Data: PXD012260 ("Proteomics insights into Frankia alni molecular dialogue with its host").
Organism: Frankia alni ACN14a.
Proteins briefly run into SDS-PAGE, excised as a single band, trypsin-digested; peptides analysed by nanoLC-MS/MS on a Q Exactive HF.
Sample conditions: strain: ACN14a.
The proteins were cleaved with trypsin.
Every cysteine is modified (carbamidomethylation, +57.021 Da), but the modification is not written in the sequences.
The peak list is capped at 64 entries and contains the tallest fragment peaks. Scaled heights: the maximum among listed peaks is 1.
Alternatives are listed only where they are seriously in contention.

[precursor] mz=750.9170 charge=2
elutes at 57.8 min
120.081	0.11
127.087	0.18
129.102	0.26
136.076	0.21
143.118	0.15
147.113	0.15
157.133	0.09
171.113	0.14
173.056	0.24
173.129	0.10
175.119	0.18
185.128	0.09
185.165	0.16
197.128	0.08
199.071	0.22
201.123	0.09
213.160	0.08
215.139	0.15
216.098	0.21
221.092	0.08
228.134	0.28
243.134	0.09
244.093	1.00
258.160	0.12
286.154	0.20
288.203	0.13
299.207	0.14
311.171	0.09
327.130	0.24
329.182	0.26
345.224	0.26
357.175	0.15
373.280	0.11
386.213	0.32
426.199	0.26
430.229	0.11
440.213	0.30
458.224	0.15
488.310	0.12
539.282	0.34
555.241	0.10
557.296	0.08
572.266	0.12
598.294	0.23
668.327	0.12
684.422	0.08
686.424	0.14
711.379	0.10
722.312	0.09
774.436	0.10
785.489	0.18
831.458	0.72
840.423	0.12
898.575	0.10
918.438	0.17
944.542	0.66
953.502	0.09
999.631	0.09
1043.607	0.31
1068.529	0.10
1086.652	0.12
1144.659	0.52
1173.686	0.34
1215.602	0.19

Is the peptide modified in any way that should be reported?
Yes, it carries deamidation on N1.

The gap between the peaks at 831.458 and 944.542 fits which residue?
That is a gap of 113.084, so it matches leucine or isoleucine (L/I) (residue mass 113.084).

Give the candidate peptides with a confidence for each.
#1 N[+0.9840]GAITVLGNTADLIK (98%)

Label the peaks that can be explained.
147.113 y1; 373.280 y3; 488.310 y4; 774.436 y7; 831.458 y8; 944.542 y9; 1043.607 y10; 1144.659 y11; 173.056 b2; 244.093 b3; 357.175 b4; 458.224 b5; 557.296 b6; 129.102 y1-H2O; 440.213 b5-H2O; 539.282 b6-H2O; 216.098 a3; 329.182 a4; 430.229 a5; 143.118 int. LG-CO; 157.133 int. AI-CO; 171.113 int. LG; 173.129 int. TV-CO; 185.128 int. AI; 185.165 int. VL-CO; 197.128 int. IT-H2O; 201.123 int. TV; 213.160 int. VL; 215.139 int. IT